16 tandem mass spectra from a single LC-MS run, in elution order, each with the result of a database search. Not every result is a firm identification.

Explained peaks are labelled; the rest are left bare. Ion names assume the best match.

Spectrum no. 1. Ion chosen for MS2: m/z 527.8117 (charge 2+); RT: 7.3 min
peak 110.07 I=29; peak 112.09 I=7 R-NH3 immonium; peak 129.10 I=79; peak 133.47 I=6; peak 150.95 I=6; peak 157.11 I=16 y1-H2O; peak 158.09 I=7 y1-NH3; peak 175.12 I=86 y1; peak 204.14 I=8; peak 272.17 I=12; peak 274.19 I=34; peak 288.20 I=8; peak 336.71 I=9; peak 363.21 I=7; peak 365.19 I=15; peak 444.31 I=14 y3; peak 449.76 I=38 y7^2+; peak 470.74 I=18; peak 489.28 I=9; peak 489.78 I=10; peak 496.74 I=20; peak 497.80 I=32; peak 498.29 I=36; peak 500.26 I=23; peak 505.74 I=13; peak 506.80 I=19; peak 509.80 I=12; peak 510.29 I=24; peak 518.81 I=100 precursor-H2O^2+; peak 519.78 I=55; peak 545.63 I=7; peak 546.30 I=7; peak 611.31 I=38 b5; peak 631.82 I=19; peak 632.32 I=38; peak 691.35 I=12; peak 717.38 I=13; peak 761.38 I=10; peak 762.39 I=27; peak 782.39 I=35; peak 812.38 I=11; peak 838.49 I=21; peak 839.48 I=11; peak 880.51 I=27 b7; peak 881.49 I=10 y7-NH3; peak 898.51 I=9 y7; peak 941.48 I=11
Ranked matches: {"RPIEDLRR": "moderate"}
Precursor neutral mass: 1053.609 Da

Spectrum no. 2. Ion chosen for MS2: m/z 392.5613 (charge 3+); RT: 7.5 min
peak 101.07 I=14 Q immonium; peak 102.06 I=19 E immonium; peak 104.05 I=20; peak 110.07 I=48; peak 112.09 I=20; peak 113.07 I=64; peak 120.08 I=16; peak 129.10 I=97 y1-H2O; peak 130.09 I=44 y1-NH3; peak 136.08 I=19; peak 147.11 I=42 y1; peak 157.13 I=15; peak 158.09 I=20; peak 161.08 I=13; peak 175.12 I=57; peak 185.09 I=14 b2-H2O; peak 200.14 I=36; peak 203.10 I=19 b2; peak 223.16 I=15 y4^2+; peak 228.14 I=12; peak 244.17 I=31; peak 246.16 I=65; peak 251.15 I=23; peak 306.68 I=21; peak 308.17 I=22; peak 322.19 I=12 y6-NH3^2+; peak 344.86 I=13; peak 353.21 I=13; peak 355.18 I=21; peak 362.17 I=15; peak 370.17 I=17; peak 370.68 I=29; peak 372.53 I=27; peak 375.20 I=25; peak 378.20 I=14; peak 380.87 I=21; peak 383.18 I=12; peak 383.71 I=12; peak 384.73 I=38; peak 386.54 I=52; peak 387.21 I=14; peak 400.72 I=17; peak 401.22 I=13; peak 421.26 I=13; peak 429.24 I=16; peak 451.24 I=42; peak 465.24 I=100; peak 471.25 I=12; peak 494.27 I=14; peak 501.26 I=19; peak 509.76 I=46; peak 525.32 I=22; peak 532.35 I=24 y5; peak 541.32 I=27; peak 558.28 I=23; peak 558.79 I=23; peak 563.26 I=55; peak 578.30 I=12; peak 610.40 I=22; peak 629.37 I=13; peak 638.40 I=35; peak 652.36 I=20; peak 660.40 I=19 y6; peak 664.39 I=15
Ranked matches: {"TTEAIQSGLKK": "strong"}
Elemental formula: C50H90N14O18
Precursor mass error: +5.4 ppm
Bond coverage: 5 of 10
Precursor neutral mass: 1174.662 Da

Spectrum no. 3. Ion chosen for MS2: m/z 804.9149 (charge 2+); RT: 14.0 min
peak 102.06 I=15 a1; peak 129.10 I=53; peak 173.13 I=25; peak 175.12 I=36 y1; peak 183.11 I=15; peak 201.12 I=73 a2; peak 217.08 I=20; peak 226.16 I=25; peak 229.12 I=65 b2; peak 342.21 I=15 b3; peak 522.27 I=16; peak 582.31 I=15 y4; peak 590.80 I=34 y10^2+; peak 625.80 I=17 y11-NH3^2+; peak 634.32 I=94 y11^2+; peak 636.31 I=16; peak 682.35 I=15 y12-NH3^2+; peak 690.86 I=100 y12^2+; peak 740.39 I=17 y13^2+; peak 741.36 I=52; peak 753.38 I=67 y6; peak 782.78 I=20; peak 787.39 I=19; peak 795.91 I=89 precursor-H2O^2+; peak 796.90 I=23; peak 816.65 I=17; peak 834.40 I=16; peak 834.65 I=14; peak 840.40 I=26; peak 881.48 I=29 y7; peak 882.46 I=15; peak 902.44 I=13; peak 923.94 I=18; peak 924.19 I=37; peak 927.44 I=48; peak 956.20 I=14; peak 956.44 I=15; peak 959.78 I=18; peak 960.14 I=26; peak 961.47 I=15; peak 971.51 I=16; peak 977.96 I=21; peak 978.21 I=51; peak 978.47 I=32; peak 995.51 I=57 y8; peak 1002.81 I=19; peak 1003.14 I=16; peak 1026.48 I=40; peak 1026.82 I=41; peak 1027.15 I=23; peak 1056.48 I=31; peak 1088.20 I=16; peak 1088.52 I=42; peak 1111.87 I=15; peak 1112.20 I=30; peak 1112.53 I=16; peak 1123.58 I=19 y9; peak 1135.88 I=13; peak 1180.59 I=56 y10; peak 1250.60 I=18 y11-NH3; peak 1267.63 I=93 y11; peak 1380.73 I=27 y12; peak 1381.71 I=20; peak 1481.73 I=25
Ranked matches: {"EVISGQNKGNMYLR": "very strong"}
Elemental formula: C68H113N21O22S
Precursor mass error: +3.9 ppm
Bond coverage: 10 of 13
Precursor neutral mass: 1607.815 Da
Likely also present: ISESNSAAGKAEGSGRPAEDGESAGPKPAEKESGFNAFER (5+, m/z 805.18): y4 522.27, y5 636.31, y7 840.40, y8 927.44, y9 1056.48

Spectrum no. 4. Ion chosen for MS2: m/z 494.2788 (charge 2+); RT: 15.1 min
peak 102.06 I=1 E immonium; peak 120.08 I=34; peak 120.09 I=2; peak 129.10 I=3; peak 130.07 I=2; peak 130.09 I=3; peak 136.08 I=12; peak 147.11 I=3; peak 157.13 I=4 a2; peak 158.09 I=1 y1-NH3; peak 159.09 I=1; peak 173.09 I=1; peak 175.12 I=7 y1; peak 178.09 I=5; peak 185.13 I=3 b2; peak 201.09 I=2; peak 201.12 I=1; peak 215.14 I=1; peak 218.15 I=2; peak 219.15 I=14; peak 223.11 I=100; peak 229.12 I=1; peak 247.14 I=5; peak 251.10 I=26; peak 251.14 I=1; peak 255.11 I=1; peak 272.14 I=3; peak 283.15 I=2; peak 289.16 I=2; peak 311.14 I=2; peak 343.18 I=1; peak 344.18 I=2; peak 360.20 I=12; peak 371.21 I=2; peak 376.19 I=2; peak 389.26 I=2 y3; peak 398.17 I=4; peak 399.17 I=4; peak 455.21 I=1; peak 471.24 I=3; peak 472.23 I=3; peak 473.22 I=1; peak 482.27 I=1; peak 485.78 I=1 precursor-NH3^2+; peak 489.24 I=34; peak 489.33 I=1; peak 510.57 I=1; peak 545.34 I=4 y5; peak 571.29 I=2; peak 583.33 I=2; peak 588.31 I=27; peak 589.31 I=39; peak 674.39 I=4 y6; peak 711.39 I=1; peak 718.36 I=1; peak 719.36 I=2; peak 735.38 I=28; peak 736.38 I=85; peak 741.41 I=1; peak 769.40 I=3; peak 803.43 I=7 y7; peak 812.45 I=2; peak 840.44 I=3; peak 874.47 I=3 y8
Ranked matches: {"LAEEGVTLR": "strong"}
Elemental formula: C42H74N12O15
Precursor mass error: +3.4 ppm
Bond coverage: 6 of 8
Precursor neutral mass: 986.543 Da
Likely also present: SYFVEANR (2+, m/z 493.24): b2 251.10, y2 289.16, y3 360.20, b3 398.17, y4 489.24, y5 588.31, y6 735.38

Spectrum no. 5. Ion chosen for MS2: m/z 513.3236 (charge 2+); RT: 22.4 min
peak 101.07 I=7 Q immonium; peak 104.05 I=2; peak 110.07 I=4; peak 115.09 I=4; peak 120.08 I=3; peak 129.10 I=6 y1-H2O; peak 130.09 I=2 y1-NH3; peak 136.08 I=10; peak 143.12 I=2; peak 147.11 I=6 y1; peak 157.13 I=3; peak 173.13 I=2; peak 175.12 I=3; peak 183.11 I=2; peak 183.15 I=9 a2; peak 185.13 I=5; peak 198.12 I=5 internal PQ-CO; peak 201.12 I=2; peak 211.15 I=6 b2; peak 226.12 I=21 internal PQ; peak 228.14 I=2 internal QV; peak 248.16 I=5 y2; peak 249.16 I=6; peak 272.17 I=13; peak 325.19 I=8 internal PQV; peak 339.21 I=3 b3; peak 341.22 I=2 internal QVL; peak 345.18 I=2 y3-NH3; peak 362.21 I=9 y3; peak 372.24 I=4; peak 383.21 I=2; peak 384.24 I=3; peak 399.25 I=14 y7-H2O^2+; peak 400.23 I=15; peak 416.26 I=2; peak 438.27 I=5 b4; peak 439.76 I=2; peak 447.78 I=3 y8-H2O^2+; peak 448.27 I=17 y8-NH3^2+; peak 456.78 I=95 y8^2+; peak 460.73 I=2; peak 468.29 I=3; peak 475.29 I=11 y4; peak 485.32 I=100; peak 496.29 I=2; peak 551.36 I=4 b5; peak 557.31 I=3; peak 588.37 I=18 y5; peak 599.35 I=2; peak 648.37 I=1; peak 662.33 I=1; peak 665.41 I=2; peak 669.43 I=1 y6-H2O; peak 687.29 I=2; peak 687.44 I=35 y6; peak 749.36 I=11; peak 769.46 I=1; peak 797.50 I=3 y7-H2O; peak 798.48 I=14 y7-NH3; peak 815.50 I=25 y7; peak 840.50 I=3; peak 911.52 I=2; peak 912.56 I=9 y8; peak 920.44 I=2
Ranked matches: {"LPQVLLNTK": "very strong"}
Elemental formula: C47H84N12O13
Precursor mass error: +4.4 ppm
Bond coverage: 8 of 8
Precursor neutral mass: 1024.633 Da

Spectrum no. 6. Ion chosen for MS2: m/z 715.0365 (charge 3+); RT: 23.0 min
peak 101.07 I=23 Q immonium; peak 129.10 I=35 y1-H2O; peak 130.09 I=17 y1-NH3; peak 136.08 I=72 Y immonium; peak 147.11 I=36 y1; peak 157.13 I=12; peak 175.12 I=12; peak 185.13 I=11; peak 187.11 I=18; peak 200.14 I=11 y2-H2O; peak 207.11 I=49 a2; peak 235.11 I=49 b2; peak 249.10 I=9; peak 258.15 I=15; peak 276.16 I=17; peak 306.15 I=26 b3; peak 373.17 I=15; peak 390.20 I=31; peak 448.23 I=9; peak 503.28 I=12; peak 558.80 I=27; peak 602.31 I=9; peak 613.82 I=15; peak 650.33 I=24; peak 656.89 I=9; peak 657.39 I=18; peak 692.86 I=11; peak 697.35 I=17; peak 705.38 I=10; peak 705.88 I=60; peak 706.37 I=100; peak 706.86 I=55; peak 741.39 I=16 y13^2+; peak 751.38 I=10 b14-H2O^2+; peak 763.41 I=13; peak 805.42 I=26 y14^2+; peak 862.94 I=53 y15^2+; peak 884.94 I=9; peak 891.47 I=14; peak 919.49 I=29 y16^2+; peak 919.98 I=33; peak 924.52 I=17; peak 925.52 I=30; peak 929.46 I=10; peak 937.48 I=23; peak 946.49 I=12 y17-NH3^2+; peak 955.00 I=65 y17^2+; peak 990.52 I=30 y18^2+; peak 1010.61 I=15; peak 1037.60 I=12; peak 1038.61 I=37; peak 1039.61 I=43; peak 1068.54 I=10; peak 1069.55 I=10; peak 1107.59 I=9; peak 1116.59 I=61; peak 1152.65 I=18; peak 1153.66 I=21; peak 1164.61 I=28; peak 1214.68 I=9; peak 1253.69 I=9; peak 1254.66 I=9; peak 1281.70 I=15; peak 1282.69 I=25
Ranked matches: {"YAALDQGEFRSPALDKYAK": "strong"}
Elemental formula: C97H147N25O30
Precursor mass error: +6.1 ppm
Bond coverage: 7 of 18
Precursor neutral mass: 2142.088 Da

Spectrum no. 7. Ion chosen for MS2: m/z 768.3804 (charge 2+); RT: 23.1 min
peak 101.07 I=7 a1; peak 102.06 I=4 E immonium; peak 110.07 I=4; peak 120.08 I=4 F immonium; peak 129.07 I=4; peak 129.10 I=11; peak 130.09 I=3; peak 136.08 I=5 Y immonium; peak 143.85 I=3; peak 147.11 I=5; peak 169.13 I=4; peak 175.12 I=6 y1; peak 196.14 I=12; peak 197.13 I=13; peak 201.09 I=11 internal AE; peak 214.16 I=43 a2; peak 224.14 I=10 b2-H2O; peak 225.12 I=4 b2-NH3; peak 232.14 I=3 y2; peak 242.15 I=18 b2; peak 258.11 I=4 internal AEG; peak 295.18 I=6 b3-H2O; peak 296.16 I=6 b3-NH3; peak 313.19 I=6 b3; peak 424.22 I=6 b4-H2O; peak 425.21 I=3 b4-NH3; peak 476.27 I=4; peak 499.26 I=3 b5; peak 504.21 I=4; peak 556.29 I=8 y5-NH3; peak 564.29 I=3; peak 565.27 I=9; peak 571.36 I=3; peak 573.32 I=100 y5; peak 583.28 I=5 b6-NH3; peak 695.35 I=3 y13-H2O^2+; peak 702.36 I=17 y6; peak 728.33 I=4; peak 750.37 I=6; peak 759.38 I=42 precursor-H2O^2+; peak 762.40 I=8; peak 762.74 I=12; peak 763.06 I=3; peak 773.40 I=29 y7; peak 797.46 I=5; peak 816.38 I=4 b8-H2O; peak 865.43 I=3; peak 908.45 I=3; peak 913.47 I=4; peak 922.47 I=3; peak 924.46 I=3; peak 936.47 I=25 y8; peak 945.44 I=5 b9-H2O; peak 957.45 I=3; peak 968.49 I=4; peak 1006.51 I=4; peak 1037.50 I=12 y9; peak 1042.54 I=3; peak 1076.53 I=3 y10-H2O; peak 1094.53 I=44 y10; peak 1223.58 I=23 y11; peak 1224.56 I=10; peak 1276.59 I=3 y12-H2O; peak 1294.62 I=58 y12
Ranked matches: {"QIAEGTYAEPPFGR": "very strong"}
Elemental formula: C69H102N18O22
Precursor mass error: +3.0 ppm
Bond coverage: 10 of 13
Precursor neutral mass: 1534.746 Da

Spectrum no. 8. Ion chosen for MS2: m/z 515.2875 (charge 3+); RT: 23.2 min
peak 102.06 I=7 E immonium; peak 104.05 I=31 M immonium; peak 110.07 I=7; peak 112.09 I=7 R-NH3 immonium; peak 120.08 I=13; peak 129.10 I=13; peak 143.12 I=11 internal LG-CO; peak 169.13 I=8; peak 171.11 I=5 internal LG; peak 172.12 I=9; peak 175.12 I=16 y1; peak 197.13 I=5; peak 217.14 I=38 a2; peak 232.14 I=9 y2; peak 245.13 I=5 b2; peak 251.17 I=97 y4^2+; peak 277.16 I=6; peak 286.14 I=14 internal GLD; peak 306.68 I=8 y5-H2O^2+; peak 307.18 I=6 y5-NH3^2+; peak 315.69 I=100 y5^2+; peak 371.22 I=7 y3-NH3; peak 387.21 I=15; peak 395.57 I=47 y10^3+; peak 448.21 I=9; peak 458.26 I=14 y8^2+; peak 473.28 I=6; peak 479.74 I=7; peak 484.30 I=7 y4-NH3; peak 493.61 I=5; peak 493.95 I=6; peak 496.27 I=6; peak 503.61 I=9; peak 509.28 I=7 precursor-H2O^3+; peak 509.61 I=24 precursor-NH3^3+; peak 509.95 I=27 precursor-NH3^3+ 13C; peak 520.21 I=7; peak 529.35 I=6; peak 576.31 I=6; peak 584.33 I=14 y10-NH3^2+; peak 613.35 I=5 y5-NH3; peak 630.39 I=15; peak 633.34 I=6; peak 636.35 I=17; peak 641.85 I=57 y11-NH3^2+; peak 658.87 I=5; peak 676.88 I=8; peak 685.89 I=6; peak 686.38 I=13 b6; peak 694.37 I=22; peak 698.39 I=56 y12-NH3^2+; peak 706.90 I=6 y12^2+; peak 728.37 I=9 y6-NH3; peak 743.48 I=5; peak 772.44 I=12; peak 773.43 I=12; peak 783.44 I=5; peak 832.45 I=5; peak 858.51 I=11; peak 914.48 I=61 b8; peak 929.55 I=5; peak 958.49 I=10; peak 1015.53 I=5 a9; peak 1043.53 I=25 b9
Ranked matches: {"MLDRLGLDELRGR": "very strong"}
Elemental formula: C64H114N22O20S
Precursor mass error: +6.9 ppm
Bond coverage: 9 of 12
Precursor neutral mass: 1542.841 Da

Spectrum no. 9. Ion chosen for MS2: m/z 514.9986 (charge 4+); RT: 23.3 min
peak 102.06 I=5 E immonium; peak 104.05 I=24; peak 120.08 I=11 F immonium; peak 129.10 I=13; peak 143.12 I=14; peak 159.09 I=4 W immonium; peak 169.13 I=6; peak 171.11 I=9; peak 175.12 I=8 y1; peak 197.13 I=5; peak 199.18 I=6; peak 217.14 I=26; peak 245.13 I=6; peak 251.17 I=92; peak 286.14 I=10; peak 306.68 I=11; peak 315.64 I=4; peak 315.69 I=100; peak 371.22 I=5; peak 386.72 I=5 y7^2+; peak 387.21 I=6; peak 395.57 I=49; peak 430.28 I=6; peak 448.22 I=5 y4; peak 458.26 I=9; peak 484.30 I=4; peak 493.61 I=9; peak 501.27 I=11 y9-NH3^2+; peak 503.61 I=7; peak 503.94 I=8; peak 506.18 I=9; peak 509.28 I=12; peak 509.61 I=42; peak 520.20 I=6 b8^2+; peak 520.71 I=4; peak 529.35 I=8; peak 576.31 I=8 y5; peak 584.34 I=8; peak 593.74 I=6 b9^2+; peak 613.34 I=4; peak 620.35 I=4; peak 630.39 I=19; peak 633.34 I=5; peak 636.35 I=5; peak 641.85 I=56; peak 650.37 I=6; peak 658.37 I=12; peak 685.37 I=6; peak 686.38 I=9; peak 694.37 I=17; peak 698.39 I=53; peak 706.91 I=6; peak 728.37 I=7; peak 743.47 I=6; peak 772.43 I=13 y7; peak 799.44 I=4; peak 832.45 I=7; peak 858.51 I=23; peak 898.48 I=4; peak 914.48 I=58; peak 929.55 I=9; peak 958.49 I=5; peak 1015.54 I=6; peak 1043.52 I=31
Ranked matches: {"GHYHEDWNFVPVKTGDR": "strong"}
Elemental formula: C93H129N27O27
Precursor mass error: +4.9 ppm
Bond coverage: 6 of 16
Precursor neutral mass: 2055.965 Da

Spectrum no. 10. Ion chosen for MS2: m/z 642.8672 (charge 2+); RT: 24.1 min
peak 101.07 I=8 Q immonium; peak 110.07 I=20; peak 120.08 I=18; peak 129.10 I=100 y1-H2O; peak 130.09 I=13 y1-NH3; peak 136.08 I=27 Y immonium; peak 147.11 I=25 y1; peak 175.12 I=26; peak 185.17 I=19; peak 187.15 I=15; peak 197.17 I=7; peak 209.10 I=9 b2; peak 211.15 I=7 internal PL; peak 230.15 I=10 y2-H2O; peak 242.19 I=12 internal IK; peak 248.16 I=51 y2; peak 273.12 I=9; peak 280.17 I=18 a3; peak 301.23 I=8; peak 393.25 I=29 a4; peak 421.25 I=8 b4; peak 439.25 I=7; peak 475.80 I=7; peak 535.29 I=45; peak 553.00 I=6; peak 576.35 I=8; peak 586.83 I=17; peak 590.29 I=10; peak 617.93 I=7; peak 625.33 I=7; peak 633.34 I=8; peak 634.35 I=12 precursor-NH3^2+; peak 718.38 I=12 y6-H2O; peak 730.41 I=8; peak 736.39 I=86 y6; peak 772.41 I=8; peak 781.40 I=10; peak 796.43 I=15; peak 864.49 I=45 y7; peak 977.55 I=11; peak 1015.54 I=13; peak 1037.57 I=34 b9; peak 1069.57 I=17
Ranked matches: {"[-17.0265]-QPVIKPLYDTK": "very strong"}
Elemental formula: C61H97N13O17
Precursor mass error: +5.7 ppm
Bond coverage: 5 of 10
Precursor neutral mass: 1283.720 Da

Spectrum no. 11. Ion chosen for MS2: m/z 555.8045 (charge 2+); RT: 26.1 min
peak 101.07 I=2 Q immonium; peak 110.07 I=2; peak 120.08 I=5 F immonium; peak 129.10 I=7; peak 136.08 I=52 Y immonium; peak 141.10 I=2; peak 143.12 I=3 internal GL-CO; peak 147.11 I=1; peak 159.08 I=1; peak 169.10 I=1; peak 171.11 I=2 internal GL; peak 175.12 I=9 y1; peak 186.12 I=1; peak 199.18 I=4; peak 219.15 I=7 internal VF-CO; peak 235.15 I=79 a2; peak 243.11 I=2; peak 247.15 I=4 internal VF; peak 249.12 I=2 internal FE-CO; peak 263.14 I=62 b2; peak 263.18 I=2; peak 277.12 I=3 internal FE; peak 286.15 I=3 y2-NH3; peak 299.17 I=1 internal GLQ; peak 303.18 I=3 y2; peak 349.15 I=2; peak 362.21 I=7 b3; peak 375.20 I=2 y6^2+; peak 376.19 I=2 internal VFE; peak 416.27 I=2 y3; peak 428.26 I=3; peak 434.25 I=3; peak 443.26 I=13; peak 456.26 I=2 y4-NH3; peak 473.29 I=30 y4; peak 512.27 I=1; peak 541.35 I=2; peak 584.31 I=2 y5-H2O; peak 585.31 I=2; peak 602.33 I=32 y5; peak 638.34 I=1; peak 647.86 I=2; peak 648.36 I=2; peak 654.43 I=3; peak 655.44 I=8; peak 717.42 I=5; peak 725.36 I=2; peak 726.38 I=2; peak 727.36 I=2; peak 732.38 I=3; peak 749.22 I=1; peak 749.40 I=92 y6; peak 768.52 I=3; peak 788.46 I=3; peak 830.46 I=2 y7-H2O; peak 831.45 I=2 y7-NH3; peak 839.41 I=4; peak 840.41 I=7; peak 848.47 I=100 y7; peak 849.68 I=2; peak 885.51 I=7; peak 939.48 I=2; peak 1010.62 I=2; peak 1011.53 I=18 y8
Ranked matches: {"VYVFEGLQR": "very strong"}
Elemental formula: C52H79N13O14
Precursor mass error: +6.7 ppm
Bond coverage: 8 of 8
Precursor neutral mass: 1109.594 Da

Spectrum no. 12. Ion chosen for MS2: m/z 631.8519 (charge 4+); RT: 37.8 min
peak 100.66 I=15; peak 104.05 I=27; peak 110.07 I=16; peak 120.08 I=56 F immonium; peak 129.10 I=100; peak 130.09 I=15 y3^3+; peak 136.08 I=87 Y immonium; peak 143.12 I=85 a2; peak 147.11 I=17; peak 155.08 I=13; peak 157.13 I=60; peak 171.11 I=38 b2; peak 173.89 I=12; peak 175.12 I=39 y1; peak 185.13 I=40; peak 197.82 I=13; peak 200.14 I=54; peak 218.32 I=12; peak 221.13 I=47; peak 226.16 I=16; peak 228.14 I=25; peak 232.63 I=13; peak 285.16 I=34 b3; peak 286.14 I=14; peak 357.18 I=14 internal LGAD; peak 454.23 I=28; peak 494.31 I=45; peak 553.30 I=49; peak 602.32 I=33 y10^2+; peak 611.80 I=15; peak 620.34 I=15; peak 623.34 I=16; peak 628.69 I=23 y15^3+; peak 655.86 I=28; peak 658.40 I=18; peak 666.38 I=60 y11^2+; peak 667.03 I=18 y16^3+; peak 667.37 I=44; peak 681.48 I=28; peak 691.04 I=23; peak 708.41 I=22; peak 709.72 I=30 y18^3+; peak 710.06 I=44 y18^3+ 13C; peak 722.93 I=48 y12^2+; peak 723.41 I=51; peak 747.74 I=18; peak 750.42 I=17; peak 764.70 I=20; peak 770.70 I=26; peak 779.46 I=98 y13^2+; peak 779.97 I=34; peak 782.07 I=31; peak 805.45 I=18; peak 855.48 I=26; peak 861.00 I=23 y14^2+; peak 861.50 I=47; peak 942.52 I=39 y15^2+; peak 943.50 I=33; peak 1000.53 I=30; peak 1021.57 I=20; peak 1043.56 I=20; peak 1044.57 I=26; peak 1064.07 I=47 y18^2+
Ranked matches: {"AVNLGADYYILKPFDLETLGRR": "very strong"}
Elemental formula: C116H182N30O33
Precursor mass error: +11.8 ppm
Bond coverage: 12 of 21
Precursor neutral mass: 2523.378 Da

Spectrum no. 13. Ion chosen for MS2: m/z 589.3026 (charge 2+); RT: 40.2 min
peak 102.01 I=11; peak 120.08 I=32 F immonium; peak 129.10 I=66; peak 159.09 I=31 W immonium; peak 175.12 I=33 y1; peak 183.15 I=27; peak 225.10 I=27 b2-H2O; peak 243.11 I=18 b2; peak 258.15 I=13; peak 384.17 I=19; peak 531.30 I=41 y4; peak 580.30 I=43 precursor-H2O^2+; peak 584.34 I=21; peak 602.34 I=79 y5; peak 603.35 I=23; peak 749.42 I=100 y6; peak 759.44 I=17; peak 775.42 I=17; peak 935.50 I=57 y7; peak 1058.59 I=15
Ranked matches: {"QNWFAGWLR": "very strong"}
Elemental formula: C57H76N16O12
Precursor mass error: +6.6 ppm
Bond coverage: 5 of 8
Precursor neutral mass: 1176.591 Da

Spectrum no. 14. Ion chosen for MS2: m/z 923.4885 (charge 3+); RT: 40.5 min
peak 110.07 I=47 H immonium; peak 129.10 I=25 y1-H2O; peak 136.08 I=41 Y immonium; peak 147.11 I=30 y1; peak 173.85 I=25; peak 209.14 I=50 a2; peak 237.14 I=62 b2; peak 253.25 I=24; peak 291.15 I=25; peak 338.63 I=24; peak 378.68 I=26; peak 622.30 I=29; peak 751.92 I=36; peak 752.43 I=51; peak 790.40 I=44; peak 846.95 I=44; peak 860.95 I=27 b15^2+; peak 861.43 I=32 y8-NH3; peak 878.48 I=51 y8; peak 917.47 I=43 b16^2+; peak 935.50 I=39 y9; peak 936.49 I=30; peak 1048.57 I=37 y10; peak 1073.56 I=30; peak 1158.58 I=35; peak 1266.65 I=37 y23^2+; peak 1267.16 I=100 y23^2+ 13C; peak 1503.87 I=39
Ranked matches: {"HVGKETLYNEALDHLLGPTYAEAVK": "weak"}
Precursor neutral mass: 2767.444 Da

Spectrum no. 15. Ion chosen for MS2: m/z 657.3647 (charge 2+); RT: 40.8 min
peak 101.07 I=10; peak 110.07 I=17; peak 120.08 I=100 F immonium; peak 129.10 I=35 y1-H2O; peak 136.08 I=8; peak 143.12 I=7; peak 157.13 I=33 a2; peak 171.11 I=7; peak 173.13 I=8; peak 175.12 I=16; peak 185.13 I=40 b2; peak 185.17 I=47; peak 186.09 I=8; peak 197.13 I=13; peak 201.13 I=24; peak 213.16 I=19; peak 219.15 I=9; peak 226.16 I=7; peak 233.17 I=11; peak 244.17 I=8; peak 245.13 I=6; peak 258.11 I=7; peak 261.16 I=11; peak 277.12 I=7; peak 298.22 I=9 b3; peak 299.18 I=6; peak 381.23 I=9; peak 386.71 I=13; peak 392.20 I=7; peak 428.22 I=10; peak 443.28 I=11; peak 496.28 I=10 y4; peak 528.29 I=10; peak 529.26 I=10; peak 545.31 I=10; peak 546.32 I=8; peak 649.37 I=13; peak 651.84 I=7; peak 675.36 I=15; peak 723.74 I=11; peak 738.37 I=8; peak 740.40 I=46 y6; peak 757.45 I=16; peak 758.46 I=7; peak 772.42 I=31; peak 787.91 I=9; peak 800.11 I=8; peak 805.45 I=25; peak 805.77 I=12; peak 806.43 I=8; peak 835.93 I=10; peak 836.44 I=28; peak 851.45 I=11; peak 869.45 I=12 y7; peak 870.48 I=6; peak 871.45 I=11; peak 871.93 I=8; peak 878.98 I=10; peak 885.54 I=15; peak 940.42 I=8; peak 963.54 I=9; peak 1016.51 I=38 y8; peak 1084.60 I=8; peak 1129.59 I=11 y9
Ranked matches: {"ALIFEPFFTTK": "very strong"}
Elemental formula: C66H96N12O16
Precursor mass error: +6.2 ppm
Bond coverage: 5 of 10
Precursor neutral mass: 1312.715 Da
Likely also present: LGQELDLFSLHDEGPGFPFFHPK (4+, m/z 657.58): b2 171.11, y2 244.17, b3 299.18, y3 381.23, b4 428.22, y5 675.36, y6 772.42

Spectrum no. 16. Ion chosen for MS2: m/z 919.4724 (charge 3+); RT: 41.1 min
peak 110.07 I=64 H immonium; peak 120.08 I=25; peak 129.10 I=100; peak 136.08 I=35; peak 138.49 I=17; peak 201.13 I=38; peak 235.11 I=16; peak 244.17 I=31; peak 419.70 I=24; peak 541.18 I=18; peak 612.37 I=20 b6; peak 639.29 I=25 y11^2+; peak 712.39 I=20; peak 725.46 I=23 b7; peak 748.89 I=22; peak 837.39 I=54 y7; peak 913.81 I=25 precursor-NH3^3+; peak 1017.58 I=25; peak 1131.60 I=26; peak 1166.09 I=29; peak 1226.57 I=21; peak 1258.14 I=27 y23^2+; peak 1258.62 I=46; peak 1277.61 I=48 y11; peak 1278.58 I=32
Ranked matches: {"KIGVDVILVDAQDLPDLDPESPDHR": "weak"}
Precursor neutral mass: 2755.395 Da

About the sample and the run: Sample: Acididesulfobacillus acetoxydans. Conditions of this sample: strain: DSM 29876; material: cells; medium: anoxic basal medium with glycerol and yeast extract; time: mid-exponential phase; treatment: nitrate as electron acceptor (20 mM nitrate). Enzymatic digestion was performed using trypsin. The fragmentation method was HCD, and the measurements were made on Orbitrap Exploris 480.